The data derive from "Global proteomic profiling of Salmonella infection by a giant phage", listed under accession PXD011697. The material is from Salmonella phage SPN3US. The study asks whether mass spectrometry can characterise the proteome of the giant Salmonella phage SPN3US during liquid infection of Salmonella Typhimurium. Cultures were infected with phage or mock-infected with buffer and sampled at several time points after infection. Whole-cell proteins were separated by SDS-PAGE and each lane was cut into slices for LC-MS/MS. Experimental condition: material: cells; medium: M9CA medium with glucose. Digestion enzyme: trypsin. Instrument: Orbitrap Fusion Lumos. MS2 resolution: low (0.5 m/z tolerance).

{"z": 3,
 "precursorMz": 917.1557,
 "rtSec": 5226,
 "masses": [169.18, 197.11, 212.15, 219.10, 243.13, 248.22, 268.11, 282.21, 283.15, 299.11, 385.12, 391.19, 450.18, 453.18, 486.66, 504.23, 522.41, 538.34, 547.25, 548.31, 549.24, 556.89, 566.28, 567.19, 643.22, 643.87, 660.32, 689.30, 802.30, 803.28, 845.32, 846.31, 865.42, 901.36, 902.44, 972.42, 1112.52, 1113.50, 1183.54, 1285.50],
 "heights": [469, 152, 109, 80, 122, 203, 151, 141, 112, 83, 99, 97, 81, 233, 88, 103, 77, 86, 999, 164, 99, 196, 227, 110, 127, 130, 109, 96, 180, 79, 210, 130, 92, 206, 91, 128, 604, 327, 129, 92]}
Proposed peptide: FAGDLGQLVAAQNPALAPVAGQIPSDTK
Est. probability: 0.99
Mods: none
Precursor mass error: +0.2 ppm
Intensity explained: 66%
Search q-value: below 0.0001
Stretches of unproven order: F1-A2, G3-D4, G6-Q7, Q12-N13, P14-L16, P18-A20, G21-Q22, S25-D26, T27-K28
Identified fragments: 547.25 = y5, 1112.52 = y11, 1113.50 = y11 iso1, 845.32 = y8, 901.36 = b9, 248.22 = y2, 556.89 = y11^2, 802.30 = b8, 548.31 = y5 iso1, 846.31 = y8 iso1, 1183.54 = y12, 972.42 = b10, 643.22 = y6-17 or b13^2, 660.32 = y6, 504.23 = b5, 391.19 = b4, 689.30 = b7, 1285.50 = b13, 902.44 = b9 iso1, 486.66 = b10^2, 450.18 = y4, 219.10 = b2, 803.28 = b8 iso1, 522.41 = b11^2